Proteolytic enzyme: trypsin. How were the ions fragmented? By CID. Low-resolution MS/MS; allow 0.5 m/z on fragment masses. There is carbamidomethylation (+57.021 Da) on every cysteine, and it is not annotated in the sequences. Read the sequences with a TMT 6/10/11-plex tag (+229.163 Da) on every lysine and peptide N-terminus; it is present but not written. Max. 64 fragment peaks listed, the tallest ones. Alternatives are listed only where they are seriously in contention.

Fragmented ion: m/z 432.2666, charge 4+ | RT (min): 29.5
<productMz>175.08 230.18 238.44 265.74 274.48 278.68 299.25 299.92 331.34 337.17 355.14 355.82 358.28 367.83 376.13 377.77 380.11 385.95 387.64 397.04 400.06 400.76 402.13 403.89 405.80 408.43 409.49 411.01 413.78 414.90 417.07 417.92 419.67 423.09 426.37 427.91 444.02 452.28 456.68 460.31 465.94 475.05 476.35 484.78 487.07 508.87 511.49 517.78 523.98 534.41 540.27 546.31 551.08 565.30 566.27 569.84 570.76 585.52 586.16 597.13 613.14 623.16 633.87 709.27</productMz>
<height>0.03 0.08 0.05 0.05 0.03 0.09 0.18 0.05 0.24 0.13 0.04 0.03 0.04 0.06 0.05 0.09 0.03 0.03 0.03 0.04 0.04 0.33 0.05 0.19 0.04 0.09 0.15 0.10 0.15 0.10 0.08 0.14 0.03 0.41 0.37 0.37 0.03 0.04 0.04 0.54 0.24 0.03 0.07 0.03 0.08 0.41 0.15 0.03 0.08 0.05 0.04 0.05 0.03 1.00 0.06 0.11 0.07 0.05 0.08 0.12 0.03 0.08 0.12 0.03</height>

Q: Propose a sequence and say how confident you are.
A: GLRPHLLIHEGVR [99%]

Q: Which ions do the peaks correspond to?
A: 175.08 [y(1)] | 331.34 [y(3)] | 460.31 [y(4)] | 299.25 [y(5) 2+] | 355.82 [y(6) 2+] | 278.68 [b(3) 2+] | 508.87 [b(7) 2+] | 565.30 [b(8) 2+] | 633.87 [b(9) 2+] | 423.09 [b(9) 3+] | 427.91 [p-H2O 4+]

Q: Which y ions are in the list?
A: y1, y3, y4, y5 and y6.

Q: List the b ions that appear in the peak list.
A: b3, b7, b8 and b9.